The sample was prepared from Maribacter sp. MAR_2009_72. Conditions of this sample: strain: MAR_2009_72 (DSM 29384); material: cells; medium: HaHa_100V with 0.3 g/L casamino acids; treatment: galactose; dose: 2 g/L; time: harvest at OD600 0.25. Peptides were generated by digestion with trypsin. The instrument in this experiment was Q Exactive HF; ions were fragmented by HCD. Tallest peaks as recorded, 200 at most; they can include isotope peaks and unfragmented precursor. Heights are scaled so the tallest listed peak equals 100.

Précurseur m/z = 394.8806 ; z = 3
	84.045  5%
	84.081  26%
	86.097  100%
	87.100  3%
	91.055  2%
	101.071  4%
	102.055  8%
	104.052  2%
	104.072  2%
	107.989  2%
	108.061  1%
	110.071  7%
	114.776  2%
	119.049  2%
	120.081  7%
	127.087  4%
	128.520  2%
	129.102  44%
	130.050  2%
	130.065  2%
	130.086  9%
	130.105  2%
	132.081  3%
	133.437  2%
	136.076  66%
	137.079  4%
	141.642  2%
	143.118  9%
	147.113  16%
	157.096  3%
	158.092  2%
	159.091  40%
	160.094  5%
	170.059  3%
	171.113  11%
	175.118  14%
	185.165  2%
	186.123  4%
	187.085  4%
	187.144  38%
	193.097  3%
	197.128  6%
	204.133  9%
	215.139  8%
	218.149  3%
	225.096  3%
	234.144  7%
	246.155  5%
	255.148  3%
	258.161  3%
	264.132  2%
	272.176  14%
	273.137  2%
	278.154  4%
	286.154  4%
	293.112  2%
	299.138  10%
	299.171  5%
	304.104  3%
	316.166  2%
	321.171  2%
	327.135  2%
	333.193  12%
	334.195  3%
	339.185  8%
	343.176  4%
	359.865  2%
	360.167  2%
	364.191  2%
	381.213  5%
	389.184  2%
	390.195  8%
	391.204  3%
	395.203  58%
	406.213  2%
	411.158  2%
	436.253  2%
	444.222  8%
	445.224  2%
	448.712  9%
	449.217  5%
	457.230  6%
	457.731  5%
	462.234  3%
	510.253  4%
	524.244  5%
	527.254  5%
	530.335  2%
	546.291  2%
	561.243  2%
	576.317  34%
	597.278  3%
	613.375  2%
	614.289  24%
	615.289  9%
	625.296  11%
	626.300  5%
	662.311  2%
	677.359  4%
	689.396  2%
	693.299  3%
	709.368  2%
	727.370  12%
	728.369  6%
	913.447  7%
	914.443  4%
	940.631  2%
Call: LGVWISHGEGK, almost certain, 99%
Monoisotopic mass: 1181.6193 Da
Precursor error: +0.6 ppm
Share of listed intensity explained: 54%
Bonds covered: 8 of 10
Peak identities: Imm-E-H2O at 84.045, Imm-K-NH3 at 84.081, Imm-L/I at 86.097, Imm-L/I M+1 at 87.100, Imm-E at 102.055, Imm-H at 110.071, y1-H2O at 129.102, y1-NH3 at 130.086, a2 at 143.118, y1 at 147.113, Imm-W at 159.091, Imm-W M+1 at 160.094, b2 at 171.113, y2-H2O at 186.123, y2 at 204.133, y5++ at 264.132, y6-NH3++ at 299.138, GVW internal at 343.176, y7++ at 364.191, y4 at 390.195, ISHG internal at 395.203, SHGE internal at 411.158, y8-NH3++ at 448.712, y8-NH3++ M+1 at 449.217, y8++ at 457.230, y8++ M+1 at 457.731, y5 at 527.254, y6 at 614.289, y6 M+1 at 615.289, y7-H2O at 709.368, y7 at 727.370, y7 M+1 at 728.369, y8 at 913.447, y8 M+1 at 914.443